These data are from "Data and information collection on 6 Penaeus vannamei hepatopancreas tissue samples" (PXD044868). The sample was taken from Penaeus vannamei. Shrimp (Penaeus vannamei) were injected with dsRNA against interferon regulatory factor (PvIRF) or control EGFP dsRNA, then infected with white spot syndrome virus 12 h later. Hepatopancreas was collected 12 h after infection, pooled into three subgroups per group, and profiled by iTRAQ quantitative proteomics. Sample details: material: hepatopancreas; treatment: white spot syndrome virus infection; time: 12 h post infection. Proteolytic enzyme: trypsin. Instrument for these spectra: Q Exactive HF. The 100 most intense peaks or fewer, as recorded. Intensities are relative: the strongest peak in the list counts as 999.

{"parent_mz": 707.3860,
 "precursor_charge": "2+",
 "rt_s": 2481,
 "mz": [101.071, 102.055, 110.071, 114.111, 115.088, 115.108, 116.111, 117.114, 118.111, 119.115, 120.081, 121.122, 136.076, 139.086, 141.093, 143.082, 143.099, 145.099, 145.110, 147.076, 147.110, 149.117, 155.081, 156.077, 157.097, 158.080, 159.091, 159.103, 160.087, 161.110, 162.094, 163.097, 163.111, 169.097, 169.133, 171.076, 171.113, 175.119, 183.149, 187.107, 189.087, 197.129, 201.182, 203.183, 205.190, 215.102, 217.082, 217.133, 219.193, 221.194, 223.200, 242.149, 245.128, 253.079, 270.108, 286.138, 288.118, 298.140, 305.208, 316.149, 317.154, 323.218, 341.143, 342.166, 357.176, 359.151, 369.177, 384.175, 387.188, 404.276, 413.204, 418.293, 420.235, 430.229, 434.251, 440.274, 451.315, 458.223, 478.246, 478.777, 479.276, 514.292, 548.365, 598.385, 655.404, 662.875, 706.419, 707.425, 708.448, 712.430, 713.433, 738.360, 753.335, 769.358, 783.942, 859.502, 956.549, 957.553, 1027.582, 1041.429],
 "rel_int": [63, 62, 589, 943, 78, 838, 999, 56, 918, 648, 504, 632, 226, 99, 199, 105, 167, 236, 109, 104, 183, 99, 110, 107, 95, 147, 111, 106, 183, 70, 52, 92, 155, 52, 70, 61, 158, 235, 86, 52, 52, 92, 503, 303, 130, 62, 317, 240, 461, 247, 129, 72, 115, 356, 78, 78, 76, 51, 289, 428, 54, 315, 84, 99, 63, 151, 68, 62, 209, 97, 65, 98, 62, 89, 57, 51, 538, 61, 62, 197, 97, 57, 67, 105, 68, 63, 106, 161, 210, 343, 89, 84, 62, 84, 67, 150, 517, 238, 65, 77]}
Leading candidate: TDVAAPFGGFK(+304.21), confident
Chemical formula: C59[13C]7H100N15[15N]O18 | Theoretical neutral mass: 1412.7607 Da | Intensity explained: 47% | Protein match: 10-formyltetrahydrofolate dehydrogenase (C7M84_014802, A0A3R7PD39) | Position in protein: 877-887 | Species: Penaeus vannamei
Explained peaks: {"116.111": "reporter", "114.111": "reporter", "118.111": "reporter", "115.108": "reporter", "119.115": "reporter", "121.122": "reporter", "451.315": "y(1)", "956.549": "y(6)", "316.149": "b(3)", "712.430": "y(4)", "217.082": "b(2)", "957.553": "y(6) isotope", "387.188": "b(4)", "478.777": "y(6)^2+", "859.502": "y(5)", "598.385": "y(2)", "479.276": "y(6)^2+ isotope", "430.229": "a(5)", "713.433": "y(4) isotope", "286.138": "int DVA", "242.149": "int VAA", "369.177": "b(4)-H2O", "655.404": "y(3)", "1027.582": "y(7)", "357.176": "int DVAA", "458.223": "b(5)", "514.292": "y(7)^2+", "117.114": "reporter", "317.154": "b(3) isotope", "189.087": "a(2)", "298.140": "b(3)-H2O"}